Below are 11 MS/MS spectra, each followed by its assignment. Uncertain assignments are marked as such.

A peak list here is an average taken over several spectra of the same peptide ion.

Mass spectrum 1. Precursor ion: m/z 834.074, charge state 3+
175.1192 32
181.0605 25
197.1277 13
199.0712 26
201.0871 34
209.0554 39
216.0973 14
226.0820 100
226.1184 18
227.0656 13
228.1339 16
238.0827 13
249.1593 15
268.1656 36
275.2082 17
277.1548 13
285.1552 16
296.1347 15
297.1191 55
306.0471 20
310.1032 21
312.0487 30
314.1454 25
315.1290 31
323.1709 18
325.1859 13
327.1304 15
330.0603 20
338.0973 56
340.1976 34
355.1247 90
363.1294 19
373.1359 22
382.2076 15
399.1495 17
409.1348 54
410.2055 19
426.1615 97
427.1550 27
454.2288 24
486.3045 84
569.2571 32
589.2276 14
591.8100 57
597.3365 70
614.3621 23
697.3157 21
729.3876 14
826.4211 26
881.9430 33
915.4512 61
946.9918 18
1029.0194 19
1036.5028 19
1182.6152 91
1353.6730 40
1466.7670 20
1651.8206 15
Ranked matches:
1. ENEAYLQGQLGNPK[Carbamyl]GEDQPNKK, high, 90%
Modifications: carbamylation on K14
Formula: C105H166N32O39
Calculated mass: 2499.1990 Da
Bond coverage: 7 of 21
Annotation:
175.1192 32 n/a
181.0605 25 n/a
197.1277 13 n/a
199.0712 26 n/a
201.0871 34 n/a
209.0554 39 n/a
216.0973 14 a2
226.0820 100 b2-H2O
226.1184 18 n/a
227.0656 13 b2-NH3
228.1339 16 n/a
238.0827 13 n/a
249.1593 15 n/a
268.1656 36 n/a
275.2082 17 y2
277.1548 13 n/a
285.1552 16 internal LGN
296.1347 15 n/a
297.1191 55 internal NEA-H2O
306.0471 20 n/a
310.1032 21 n/a
312.0487 30 n/a
314.1454 25 internal QGQ
315.1290 31 internal NEA
323.1709 18 n/a
325.1859 13 n/a
327.1304 15 n/a
330.0603 20 n/a
338.0973 56 n/a
340.1976 34 internal PNK
355.1247 90 b3-H2O
363.1294 19 n/a
373.1359 22 b3
382.2076 15 internal LGNP
399.1495 17 n/a
409.1348 54 n/a
410.2055 19 n/a
426.1615 97 b4-H2O
427.1550 27 n/a
454.2288 24 n/a
486.3045 84 y4
569.2571 32 n/a
589.2276 14 b5-H2O
591.8100 57 n/a
597.3365 70 y5-NH3
614.3621 23 y5
697.3157 21 n/a
729.3876 14 y6
826.4211 26 n/a
881.9430 33 y16-H2O^2+
915.4512 61 y8
946.9918 18 n/a
1029.0194 19 y18^2+
1036.5028 19 n/a
1182.6152 91 n/a
1353.6730 40 n/a
1466.7670 20 n/a
1651.8206 15 n/a

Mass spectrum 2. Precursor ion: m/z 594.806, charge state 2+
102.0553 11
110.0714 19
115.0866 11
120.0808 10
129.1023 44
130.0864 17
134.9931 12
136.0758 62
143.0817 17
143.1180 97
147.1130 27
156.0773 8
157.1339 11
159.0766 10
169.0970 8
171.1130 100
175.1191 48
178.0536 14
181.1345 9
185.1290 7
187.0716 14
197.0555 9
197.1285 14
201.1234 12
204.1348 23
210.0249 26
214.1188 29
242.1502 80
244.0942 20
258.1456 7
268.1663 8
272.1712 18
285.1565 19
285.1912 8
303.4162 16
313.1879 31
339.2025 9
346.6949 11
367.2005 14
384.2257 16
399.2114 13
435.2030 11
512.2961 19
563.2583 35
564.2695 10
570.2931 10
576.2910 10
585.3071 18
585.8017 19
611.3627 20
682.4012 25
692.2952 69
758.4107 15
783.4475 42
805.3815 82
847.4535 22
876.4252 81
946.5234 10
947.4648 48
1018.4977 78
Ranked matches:
1. AVAAALEQM[Dioxidation]PR, very high, 99%
Modifications: dioxidation on M9
Formula: C49H85N15O17S
Calculated mass: 1187.5969 Da
Bond coverage: 9 of 10
Protein match: Dihydrolipoyllysine-residue acetyltransferase component of pyruvate dehydrogenase complex (aceF, P06959)
Annotation:
102.0553 11 immonium E
110.0714 19 n/a
115.0866 11 internal AA-CO
120.0808 10 n/a
129.1023 44 n/a
130.0864 17 n/a
134.9931 12 n/a
136.0758 62 n/a
143.0817 17 internal AA
143.1180 97 a2
147.1130 27 n/a
156.0773 8 n/a
157.1339 11 internal AL-CO
159.0766 10 n/a
169.0970 8 n/a
171.1130 100 b2
175.1191 48 y1
178.0536 14 n/a
181.1345 9 n/a
185.1290 7 internal AL
187.0716 14 n/a
197.0555 9 n/a
197.1285 14 n/a
201.1234 12 n/a
204.1348 23 n/a
210.0249 26 n/a
214.1188 29 internal AAA
242.1502 80 b3
244.0942 20 n/a
258.1456 7 n/a
268.1663 8 n/a
272.1712 18 y2
285.1565 19 n/a
285.1912 8 a4
303.4162 16 n/a
313.1879 31 b4
339.2025 9 n/a
346.6949 11 n/a
367.2005 14 n/a
384.2257 16 b5
399.2114 13 n/a
435.2030 11 y3
512.2961 19 n/a
563.2583 35 y4
564.2695 10 y4 M+1
570.2931 10 n/a
576.2910 10 n/a
585.3071 18 n/a
585.8017 19 precursor-H2O^2+
611.3627 20 n/a
682.4012 25 n/a
692.2952 69 y5
758.4107 15 n/a
783.4475 42 n/a
805.3815 82 y6
847.4535 22 n/a
876.4252 81 y7
946.5234 10 n/a
947.4648 48 y8
1018.4977 78 y9

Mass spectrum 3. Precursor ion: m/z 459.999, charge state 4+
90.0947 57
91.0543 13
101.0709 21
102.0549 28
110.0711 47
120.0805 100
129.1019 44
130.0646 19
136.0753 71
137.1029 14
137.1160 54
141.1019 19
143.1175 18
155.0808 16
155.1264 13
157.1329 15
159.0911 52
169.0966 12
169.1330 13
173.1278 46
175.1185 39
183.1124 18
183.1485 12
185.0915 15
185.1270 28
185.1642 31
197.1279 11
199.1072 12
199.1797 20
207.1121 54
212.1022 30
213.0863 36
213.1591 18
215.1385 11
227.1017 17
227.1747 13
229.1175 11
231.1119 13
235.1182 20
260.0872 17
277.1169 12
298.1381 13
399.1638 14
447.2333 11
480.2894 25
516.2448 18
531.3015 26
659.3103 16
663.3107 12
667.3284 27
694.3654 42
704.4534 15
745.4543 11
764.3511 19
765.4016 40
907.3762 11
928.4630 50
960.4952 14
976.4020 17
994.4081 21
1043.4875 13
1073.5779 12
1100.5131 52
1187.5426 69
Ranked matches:
1. SVTIK[Label:13C(6)15N(2)]ISGDYAYGWLR, very high, 99%
Modifications: a heavy SILAC label on K5
Formula: C79[13C]6H129N19[15N]2O24
Calculated mass: 1835.9661 Da
Bond coverage: 8 of 15
Protein match: Peptide chain release factor RF2 (prfB, P07012)
Annotation:
90.0947 57 n/a
91.0543 13 n/a
101.0709 21 n/a
102.0549 28 n/a
110.0711 47 n/a
120.0805 100 n/a
129.1019 44 n/a
130.0646 19 n/a
136.0753 71 immonium Y
137.1029 14 n/a
137.1160 54 n/a
141.1019 19 n/a
143.1175 18 n/a
155.0808 16 n/a
155.1264 13 n/a
157.1329 15 n/a
159.0911 52 immonium W
169.0966 12 b2-H2O
169.1330 13 n/a
173.1278 46 n/a
175.1185 39 y1
183.1124 18 n/a
183.1485 12 n/a
185.0915 15 n/a
185.1270 28 n/a
185.1642 31 n/a
197.1279 11 n/a
199.1072 12 n/a
199.1797 20 n/a
207.1121 54 n/a
212.1022 30 n/a
213.0863 36 n/a
213.1591 18 n/a
215.1385 11 n/a
227.1017 17 n/a
227.1747 13 n/a
229.1175 11 n/a
231.1119 13 n/a
235.1182 20 n/a
260.0872 17 internal SGD
277.1169 12 n/a
298.1381 13 n/a
399.1638 14 n/a
447.2333 11 n/a
480.2894 25 n/a
516.2448 18 n/a
531.3015 26 y4
659.3103 16 n/a
663.3107 12 n/a
667.3284 27 n/a
694.3654 42 y5
704.4534 15 n/a
745.4543 11 n/a
764.3511 19 n/a
765.4016 40 y6
907.3762 11 n/a
928.4630 50 y7
960.4952 14 n/a
976.4020 17 n/a
994.4081 21 n/a
1043.4875 13 y8
1073.5779 12 n/a
1100.5131 52 y9
1187.5426 69 y10

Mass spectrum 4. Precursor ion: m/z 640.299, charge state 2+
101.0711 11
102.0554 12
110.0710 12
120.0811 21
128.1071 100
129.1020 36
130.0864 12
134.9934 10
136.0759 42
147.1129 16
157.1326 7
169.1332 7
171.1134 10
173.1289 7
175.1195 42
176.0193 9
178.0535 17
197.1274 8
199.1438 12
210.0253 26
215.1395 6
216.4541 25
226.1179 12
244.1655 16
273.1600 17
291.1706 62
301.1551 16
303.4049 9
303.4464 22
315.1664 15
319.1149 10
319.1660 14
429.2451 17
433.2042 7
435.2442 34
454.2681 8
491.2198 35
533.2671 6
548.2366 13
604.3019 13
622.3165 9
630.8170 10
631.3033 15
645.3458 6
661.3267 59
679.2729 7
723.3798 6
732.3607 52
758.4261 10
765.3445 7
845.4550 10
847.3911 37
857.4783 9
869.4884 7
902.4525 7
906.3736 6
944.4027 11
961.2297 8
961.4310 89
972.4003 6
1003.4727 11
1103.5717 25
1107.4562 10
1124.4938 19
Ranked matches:
1. [Acetyl]-LYNDAGISNDR, very high, 99%
Modifications: acetylation on the N-terminus
Formula: C53H82N16O21
Calculated mass: 1278.5840 Da
Bond coverage: 8 of 10
Protein match: Transaldolase B (talB, P0A870)
Annotation:
101.0711 11 n/a
102.0554 12 n/a
110.0710 12 n/a
120.0811 21 n/a
128.1071 100 a1
129.1020 36 n/a
130.0864 12 n/a
134.9934 10 n/a
136.0759 42 immonium Y
147.1129 16 n/a
157.1326 7 n/a
169.1332 7 n/a
171.1134 10 internal GI
173.1289 7 n/a
175.1195 42 y1
176.0193 9 n/a
178.0535 17 n/a
197.1274 8 n/a
199.1438 12 n/a
210.0253 26 n/a
215.1395 6 n/a
216.4541 25 n/a
226.1179 12 n/a
244.1655 16 n/a
273.1600 17 n/a
291.1706 62 a2
301.1551 16 b2-H2O
303.4049 9 n/a
303.4464 22 n/a
315.1664 15 internal ISN
319.1149 10 n/a
319.1660 14 b2
429.2451 17 n/a
433.2042 7 b3
435.2442 34 n/a
454.2681 8 n/a
491.2198 35 y4
533.2671 6 n/a
548.2366 13 b4
604.3019 13 y5
622.3165 9 n/a
630.8170 10 n/a
631.3033 15 precursor-H2O^2+
645.3458 6 n/a
661.3267 59 y6
679.2729 7 n/a
723.3798 6 n/a
732.3607 52 y7
758.4261 10 n/a
765.3445 7 n/a
845.4550 10 n/a
847.3911 37 y8
857.4783 9 n/a
869.4884 7 n/a
902.4525 7 n/a
906.3736 6 n/a
944.4027 11 y9-NH3
961.2297 8 n/a
961.4310 89 y9
972.4003 6 n/a
1003.4727 11 n/a
1103.5717 25 n/a
1107.4562 10 y10-NH3
1124.4938 19 y10

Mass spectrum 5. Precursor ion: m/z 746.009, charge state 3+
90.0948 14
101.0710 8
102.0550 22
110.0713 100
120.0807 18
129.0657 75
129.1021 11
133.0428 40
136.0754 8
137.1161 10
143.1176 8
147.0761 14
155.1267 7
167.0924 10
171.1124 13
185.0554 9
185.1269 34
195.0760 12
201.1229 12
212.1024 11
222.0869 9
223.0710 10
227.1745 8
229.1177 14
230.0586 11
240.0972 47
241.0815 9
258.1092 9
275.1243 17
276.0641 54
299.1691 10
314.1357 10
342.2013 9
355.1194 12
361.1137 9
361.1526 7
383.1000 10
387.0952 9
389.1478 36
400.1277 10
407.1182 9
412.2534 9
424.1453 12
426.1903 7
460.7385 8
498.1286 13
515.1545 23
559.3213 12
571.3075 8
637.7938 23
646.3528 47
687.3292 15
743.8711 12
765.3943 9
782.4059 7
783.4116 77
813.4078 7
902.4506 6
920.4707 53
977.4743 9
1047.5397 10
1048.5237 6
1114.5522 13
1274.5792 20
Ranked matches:
1. EQCD[Carbamidomethyl]LLVC[Carbamidomethyl]GH[Carbamidomethyl]HHSFINR[Carbamidomethyl], very low, 20%
2. EQCD[Carbamidomethyl]LLVC[Carbamidomethyl]GHH[Carbamidomethyl]HSFINR[Carbamidomethyl], very low, 20%
3. EQCD[Carbamidomethyl]LLVC[Carbamidomethyl]GHHH[Carbamidomethyl]SFINR[Carbamidomethyl], very low, 10%
Annotation under the best match:
90.0948 14 n/a
101.0710 8 immonium Q
102.0550 22 a1
110.0713 100 immonium H
120.0807 18 immonium F
129.0657 75 n/a
129.1021 11 n/a
133.0428 40 immonium C(cam)
136.0754 8 n/a
137.1161 10 n/a
143.1176 8 n/a
147.0761 14 n/a
155.1267 7 n/a
167.0924 10 n/a
171.1124 13 n/a
185.0554 9 n/a
185.1269 34 n/a
195.0760 12 n/a
201.1229 12 n/a
212.1024 11 n/a
222.0869 9 n/a
223.0710 10 n/a
227.1745 8 n/a
229.1177 14 n/a
230.0586 11 n/a
240.0972 47 b2-H2O
241.0815 9 b2-NH3
258.1092 9 b2
275.1243 17 n/a
276.0641 54 n/a
299.1691 10 n/a
314.1357 10 n/a
342.2013 9 n/a
355.1194 12 n/a
361.1137 9 b3
361.1526 7 n/a
383.1000 10 n/a
387.0952 9 n/a
389.1478 36 internal CD[Carbamidomethyl]L
400.1277 10 n/a
407.1182 9 n/a
412.2534 9 n/a
424.1453 12 n/a
426.1903 7 n/a
460.7385 8 n/a
498.1286 13 n/a
515.1545 23 b4-H2O
559.3213 12 n/a
571.3075 8 n/a
637.7938 23 n/a
646.3528 47 n/a
687.3292 15 n/a
743.8711 12 n/a
765.3943 9 n/a
782.4059 7 n/a
783.4116 77 n/a
813.4078 7 y6-NH3
902.4506 6 n/a
920.4707 53 n/a
977.4743 9 n/a
1047.5397 10 n/a
1048.5237 6 n/a
1114.5522 13 n/a
1274.5792 20 n/a

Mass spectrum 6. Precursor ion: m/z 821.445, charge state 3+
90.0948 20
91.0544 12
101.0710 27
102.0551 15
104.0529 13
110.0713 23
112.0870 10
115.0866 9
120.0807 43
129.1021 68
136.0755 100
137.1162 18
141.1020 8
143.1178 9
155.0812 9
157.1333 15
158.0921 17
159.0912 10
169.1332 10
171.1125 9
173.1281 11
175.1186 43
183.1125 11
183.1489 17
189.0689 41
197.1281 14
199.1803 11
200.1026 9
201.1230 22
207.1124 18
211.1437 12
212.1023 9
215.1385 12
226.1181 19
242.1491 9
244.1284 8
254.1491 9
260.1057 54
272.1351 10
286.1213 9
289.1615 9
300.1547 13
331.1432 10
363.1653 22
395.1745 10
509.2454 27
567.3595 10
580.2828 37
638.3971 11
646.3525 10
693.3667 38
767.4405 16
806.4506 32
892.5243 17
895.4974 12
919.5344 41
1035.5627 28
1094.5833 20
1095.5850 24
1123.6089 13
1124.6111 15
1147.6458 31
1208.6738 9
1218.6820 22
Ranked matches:
1. DR[Label:13C(6)15N(4)]ILASRMGAYAIDLLLAGYGGR, high, 90%
Modifications: a heavy SILAC label on R2
Formula: C102[13C]6H178N28[15N]4O31S
Calculated mass: 2461.3139 Da
Bond coverage: 9 of 22
Protein match: ATP-dependent 6-phosphofructokinase isozyme 1 (pfkA, P0A796)
Annotation:
90.0948 20 n/a
91.0544 12 n/a
101.0710 27 n/a
102.0551 15 n/a
104.0529 13 immonium M
110.0713 23 n/a
112.0870 10 immonium R-NH3
115.0866 9 n/a
120.0807 43 n/a
129.1021 68 n/a
136.0755 100 immonium Y
137.1162 18 n/a
141.1020 8 n/a
143.1178 9 n/a
155.0812 9 n/a
157.1333 15 n/a
158.0921 17 y1-NH3
159.0912 10 n/a
169.1332 10 n/a
171.1125 9 n/a
173.1281 11 n/a
175.1186 43 y1
183.1125 11 n/a
183.1489 17 n/a
189.0689 41 n/a
197.1281 14 n/a
199.1803 11 n/a
200.1026 9 n/a
201.1230 22 n/a
207.1124 18 n/a
211.1437 12 n/a
212.1023 9 n/a
215.1385 12 n/a
226.1181 19 n/a
242.1491 9 internal LAG
244.1284 8 n/a
254.1491 9 a2
260.1057 54 internal MGA
272.1351 10 y3-NH3
286.1213 9 n/a
289.1615 9 y3
300.1547 13 internal AID
331.1432 10 n/a
363.1653 22 internal GAYA
395.1745 10 n/a
509.2454 27 y5
567.3595 10 n/a
580.2828 37 y6
638.3971 11 n/a
646.3525 10 n/a
693.3667 38 y7
767.4405 16 n/a
806.4506 32 y8
892.5243 17 n/a
895.4974 12 n/a
919.5344 41 y9
1035.5627 28 n/a
1094.5833 20 n/a
1095.5850 24 n/a
1123.6089 13 n/a
1124.6111 15 n/a
1147.6458 31 y11
1208.6738 9 n/a
1218.6820 22 y12

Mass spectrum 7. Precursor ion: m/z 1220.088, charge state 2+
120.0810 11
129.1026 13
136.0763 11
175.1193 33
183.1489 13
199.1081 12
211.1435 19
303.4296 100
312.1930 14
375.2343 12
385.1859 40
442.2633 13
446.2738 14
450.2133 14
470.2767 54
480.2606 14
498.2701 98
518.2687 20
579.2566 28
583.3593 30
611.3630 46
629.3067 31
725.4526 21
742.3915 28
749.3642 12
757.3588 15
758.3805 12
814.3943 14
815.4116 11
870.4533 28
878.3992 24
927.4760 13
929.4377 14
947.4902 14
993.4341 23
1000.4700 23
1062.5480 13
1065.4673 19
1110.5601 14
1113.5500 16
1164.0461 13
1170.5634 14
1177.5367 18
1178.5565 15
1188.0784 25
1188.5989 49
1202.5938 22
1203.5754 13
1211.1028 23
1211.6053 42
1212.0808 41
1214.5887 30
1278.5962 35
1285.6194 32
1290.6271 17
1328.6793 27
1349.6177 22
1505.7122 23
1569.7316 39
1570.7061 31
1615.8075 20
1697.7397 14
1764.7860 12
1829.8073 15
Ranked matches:
1. IPTWIMQGYATLADEAVEQM[Oxidation]R, very high, 99%
Modifications: oxidation on M20
Formula: C107H167N27O34S2
Calculated mass: 2438.1610 Da
Bond coverage: 16 of 20
Protein match: Diaminopropionate ammonia-lyase (ygeX, P66899)
Annotation:
120.0810 11 n/a
129.1026 13 n/a
136.0763 11 immonium Y
175.1193 33 y1
183.1489 13 a2
199.1081 12 n/a
211.1435 19 b2
303.4296 100 n/a
312.1930 14 b3
375.2343 12 n/a
385.1859 40 internal PTW
442.2633 13 n/a
446.2738 14 n/a
450.2133 14 y3
470.2767 54 a4
480.2606 14 b4-H2O
498.2701 98 b4
518.2687 20 n/a
579.2566 28 y4
583.3593 30 a5
611.3630 46 b5
629.3067 31 internal PTWIM
725.4526 21 n/a
742.3915 28 b6
749.3642 12 y6
757.3588 15 internal PTWIMQ
758.3805 12 n/a
814.3943 14 y7-CH4SO
815.4116 11 y7-CH4SO M+1
870.4533 28 b7
878.3992 24 y7
927.4760 13 b8
929.4377 14 y8-CH4SO
947.4902 14 n/a
993.4341 23 y8
1000.4700 23 y9-CH4SO
1062.5480 13 n/a
1065.4673 19 n/a
1110.5601 14 n/a
1113.5500 16 y10-CH4SO
1164.0461 13 n/a
1170.5634 14 n/a
1177.5367 18 y10
1178.5565 15 y10 M+1
1188.0784 25 precursor-CH4SO^2+
1188.5989 49 precursor-CH4SO^2+ M+1
1202.5938 22 n/a
1203.5754 13 n/a
1211.1028 23 precursor-H2O^2+
1211.6053 42 precursor-H2O^2+ M+1
1212.0808 41 n/a
1214.5887 30 y11-CH4SO
1278.5962 35 y11
1285.6194 32 n/a
1290.6271 17 n/a
1328.6793 27 n/a
1349.6177 22 y12
1505.7122 23 y14-CH4SO
1569.7316 39 y14
1570.7061 31 n/a
1615.8075 20 n/a
1697.7397 14 y15
1764.7860 12 n/a
1829.8073 15 n/a

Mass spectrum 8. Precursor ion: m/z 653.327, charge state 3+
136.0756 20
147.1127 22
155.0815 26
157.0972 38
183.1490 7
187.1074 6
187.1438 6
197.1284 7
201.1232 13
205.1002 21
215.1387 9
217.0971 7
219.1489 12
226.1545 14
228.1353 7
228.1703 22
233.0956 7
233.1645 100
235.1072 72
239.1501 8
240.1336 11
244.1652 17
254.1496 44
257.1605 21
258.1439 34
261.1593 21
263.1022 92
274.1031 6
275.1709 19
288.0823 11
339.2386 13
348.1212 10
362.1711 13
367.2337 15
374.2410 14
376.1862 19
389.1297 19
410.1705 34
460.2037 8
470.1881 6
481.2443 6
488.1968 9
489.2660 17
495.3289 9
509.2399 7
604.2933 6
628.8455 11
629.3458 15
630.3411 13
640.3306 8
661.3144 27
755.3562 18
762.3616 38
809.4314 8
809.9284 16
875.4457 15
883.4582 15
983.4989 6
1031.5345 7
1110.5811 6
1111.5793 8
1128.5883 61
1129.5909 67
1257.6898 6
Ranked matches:
1. IFD[Phospho]FVKPGVITGDDVQK, very high, 99%
Modifications: phosphorylation on D3
Formula: C87H137N20O29P
Calculated mass: 1956.9598 Da
Bond coverage: 12 of 16
Protein match: Fructose-bisphosphate aldolase class 2 (fbaA, P0AB71)
Annotation:
136.0756 20 n/a
147.1127 22 y1
155.0815 26 n/a
157.0972 38 n/a
183.1490 7 n/a
187.1074 6 n/a
187.1438 6 n/a
197.1284 7 n/a
201.1232 13 n/a
205.1002 21 n/a
215.1387 9 n/a
217.0971 7 n/a
219.1489 12 n/a
226.1545 14 n/a
228.1353 7 n/a
228.1703 22 n/a
233.0956 7 n/a
233.1645 100 a2
235.1072 72 n/a
239.1501 8 n/a
240.1336 11 n/a
244.1652 17 n/a
254.1496 44 internal PGV
257.1605 21 y2-H2O
258.1439 34 y2-NH3
261.1593 21 b2
263.1022 92 n/a
274.1031 6 internal TGD
275.1709 19 y2
288.0823 11 internal GDD
339.2386 13 n/a
348.1212 10 n/a
362.1711 13 n/a
367.2337 15 internal PGVI
374.2410 14 y3
376.1862 19 n/a
389.1297 19 internal TGDD
410.1705 34 n/a
460.2037 8 n/a
470.1881 6 n/a
481.2443 6 n/a
488.1968 9 n/a
489.2660 17 y4
495.3289 9 n/a
509.2399 7 n/a
604.2933 6 y5
628.8455 11 y12^2+
629.3458 15 y12^2+ M+1
630.3411 13 n/a
640.3306 8 b11-H2O^2+
661.3144 27 y6
755.3562 18 n/a
762.3616 38 y7
809.4314 8 n/a
809.9284 16 n/a
875.4457 15 y8
883.4582 15 n/a
983.4989 6 n/a
1031.5345 7 y10
1110.5811 6 y11-H2O
1111.5793 8 n/a
1128.5883 61 y11
1129.5909 67 y11 M+1
1257.6898 6 n/a

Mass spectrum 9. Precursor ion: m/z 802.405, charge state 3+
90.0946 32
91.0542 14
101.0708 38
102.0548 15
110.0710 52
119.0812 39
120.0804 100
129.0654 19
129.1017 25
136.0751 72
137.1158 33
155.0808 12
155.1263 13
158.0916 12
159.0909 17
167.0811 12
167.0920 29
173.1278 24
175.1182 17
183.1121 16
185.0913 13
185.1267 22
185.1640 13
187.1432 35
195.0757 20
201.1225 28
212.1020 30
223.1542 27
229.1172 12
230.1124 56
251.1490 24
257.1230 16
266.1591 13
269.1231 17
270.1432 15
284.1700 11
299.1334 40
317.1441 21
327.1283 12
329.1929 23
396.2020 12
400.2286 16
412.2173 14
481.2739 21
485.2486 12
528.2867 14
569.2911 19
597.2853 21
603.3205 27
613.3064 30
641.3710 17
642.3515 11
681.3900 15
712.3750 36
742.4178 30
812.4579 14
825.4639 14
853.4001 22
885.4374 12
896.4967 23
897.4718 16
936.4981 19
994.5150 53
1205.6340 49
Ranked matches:
1. TQSLFANAFGYPATHT[Carbamidomethyl]IQAPGR, high, 90%
Modifications: carbamidomethylation on T16
Formula: C108H161N31O32
Calculated mass: 2404.1924 Da
Bond coverage: 9 of 21
Protein match: Galactokinase (galK, P0A6T3)
Annotation:
90.0946 32 n/a
91.0542 14 n/a
101.0708 38 immonium Q
102.0548 15 n/a
110.0710 52 immonium H
119.0812 39 n/a
120.0804 100 immonium F
129.0654 19 n/a
129.1017 25 n/a
136.0751 72 immonium Y
137.1158 33 n/a
155.0808 12 internal PG
155.1263 13 n/a
158.0916 12 y1-NH3
159.0909 17 n/a
167.0811 12 n/a
167.0920 29 n/a
173.1278 24 internal SL-CO
175.1182 17 y1
183.1121 16 internal SL-H2O
185.0913 13 n/a
185.1267 22 n/a
185.1640 13 n/a
187.1432 35 n/a
195.0757 20 n/a
201.1225 28 internal SL
212.1020 30 b2-H2O
223.1542 27 n/a
229.1172 12 n/a
230.1124 56 b2
251.1490 24 n/a
257.1230 16 internal ANA
266.1591 13 n/a
269.1231 17 n/a
270.1432 15 internal PAT
284.1700 11 n/a
299.1334 40 b3-H2O
317.1441 21 b3
327.1283 12 n/a
329.1929 23 y3
396.2020 12 n/a
400.2286 16 y4
412.2173 14 b4-H2O
481.2739 21 n/a
485.2486 12 n/a
528.2867 14 y5
569.2911 19 n/a
597.2853 21 n/a
603.3205 27 y11^2+
613.3064 30 n/a
641.3710 17 y6
642.3515 11 n/a
681.3900 15 n/a
712.3750 36 n/a
742.4178 30 n/a
812.4579 14 n/a
825.4639 14 n/a
853.4001 22 n/a
885.4374 12 n/a
896.4967 23 n/a
897.4718 16 n/a
936.4981 19 y8
994.5150 53 n/a
1205.6340 49 y11

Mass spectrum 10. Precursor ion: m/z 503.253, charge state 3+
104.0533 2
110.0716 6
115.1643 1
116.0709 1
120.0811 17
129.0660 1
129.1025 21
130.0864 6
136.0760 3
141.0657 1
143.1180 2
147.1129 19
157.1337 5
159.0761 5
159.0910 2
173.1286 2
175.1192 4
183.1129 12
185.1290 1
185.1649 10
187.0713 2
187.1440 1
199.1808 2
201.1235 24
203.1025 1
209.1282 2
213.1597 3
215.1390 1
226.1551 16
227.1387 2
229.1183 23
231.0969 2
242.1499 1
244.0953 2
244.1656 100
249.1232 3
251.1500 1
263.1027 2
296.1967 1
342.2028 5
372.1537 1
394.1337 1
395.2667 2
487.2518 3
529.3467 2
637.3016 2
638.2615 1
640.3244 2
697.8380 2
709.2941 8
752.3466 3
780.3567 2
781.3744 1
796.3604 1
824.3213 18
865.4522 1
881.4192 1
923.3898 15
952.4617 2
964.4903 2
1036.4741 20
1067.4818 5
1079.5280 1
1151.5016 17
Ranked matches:
1. LDLVDAMIQGADPK + a sodium ion in place of a proton (+21.982 Da) (site open), very high, 99%
Protein match: Dihydroxy-acid dehydratase (ilvD, P05791)
Annotation:
104.0533 2 immonium M
110.0716 6 n/a
115.1643 1 n/a
116.0709 1 n/a
120.0811 17 n/a
129.0660 1 internal GA
129.1025 21 y1-H2O
130.0864 6 y1-NH3
136.0760 3 n/a
141.0657 1 n/a
143.1180 2 n/a
147.1129 19 y1
157.1337 5 n/a
159.0761 5 internal DA-CO
159.0910 2 n/a
173.1286 2 n/a
175.1192 4 n/a
183.1129 12 n/a
185.1290 1 n/a
185.1649 10 internal LV-CO
187.0713 2 internal DA
187.1440 1 n/a
199.1808 2 n/a
201.1235 24 a2
203.1025 1 n/a
209.1282 2 n/a
213.1597 3 internal LV
215.1390 1 n/a
226.1551 16 y2-H2O
227.1387 2 y2-NH3
229.1183 23 b2
231.0969 2 n/a
242.1499 1 internal IQ
244.0953 2 n/a
244.1656 100 y2
249.1232 3 n/a
251.1500 1 n/a
263.1027 2 n/a
296.1967 1 n/a
342.2028 5 b3
372.1537 1 n/a
394.1337 1 internal QGAD[Cation:Na]
395.2667 2 n/a
487.2518 3 n/a
529.3467 2 n/a
637.3016 2 y6
638.2615 1 n/a
640.3244 2 y12^2+
697.8380 2 y13^2+
709.2941 8 n/a
752.3466 3 n/a
780.3567 2 n/a
781.3744 1 n/a
796.3604 1 n/a
824.3213 18 n/a
865.4522 1 n/a
881.4192 1 y8
923.3898 15 n/a
952.4617 2 y9
964.4903 2 n/a
1036.4741 20 n/a
1067.4818 5 y10
1079.5280 1 n/a
1151.5016 17 n/a

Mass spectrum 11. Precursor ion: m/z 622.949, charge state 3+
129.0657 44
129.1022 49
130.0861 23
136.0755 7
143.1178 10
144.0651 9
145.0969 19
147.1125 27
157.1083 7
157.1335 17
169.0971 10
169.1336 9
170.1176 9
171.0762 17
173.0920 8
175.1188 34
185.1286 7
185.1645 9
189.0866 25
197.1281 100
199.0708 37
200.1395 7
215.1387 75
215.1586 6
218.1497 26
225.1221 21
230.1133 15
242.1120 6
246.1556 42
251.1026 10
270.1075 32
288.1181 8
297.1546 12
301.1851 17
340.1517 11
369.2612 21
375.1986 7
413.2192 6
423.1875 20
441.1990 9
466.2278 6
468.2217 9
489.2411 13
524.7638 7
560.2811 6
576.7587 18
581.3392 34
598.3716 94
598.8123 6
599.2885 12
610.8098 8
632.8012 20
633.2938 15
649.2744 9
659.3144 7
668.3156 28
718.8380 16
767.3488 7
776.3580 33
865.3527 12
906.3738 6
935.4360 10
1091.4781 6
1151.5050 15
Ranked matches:
1. EIDTAIC[Carbamidomethyl]AKTDGCNEAR, high, 90%
Modifications: carbamidomethylation on C7
Formula: C73H123N23O30S2
Calculated mass: 1865.8248 Da
Bond coverage: 6 of 16
Protein match: Putative lipoprotein AcfD homolog (yghJ, P0CK95)
Annotation:
129.0657 44 n/a
129.1022 49 n/a
130.0861 23 n/a
136.0755 7 n/a
143.1178 10 n/a
144.0651 9 n/a
145.0969 19 n/a
147.1125 27 n/a
157.1083 7 y1-H2O
157.1335 17 n/a
169.0971 10 n/a
169.1336 9 n/a
170.1176 9 n/a
171.0762 17 n/a
173.0920 8 n/a
175.1188 34 y1
185.1286 7 n/a
185.1645 9 n/a
189.0866 25 n/a
197.1281 100 n/a
199.0708 37 n/a
200.1395 7 n/a
215.1387 75 a2
215.1586 6 n/a
218.1497 26 n/a
225.1221 21 b2-H2O
230.1133 15 n/a
242.1120 6 n/a
246.1556 42 y2
251.1026 10 n/a
270.1075 32 n/a
288.1181 8 y5-NH3^2+
297.1546 12 n/a
301.1851 17 n/a
340.1517 11 b3-H2O
369.2612 21 n/a
375.1986 7 y3
413.2192 6 n/a
423.1875 20 n/a
441.1990 9 b4-H2O
466.2278 6 n/a
468.2217 9 n/a
489.2411 13 y4
524.7638 7 n/a
560.2811 6 n/a
576.7587 18 n/a
581.3392 34 n/a
598.3716 94 n/a
598.8123 6 n/a
599.2885 12 n/a
610.8098 8 n/a
632.8012 20 n/a
633.2938 15 n/a
649.2744 9 y6
659.3144 7 n/a
668.3156 28 n/a
718.8380 16 n/a
767.3488 7 n/a
776.3580 33 n/a
865.3527 12 y8
906.3738 6 n/a
935.4360 10 n/a
1091.4781 6 n/a
1151.5050 15 n/a

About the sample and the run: The origin of the sample is Escherichia coli. Frag. method: HCD.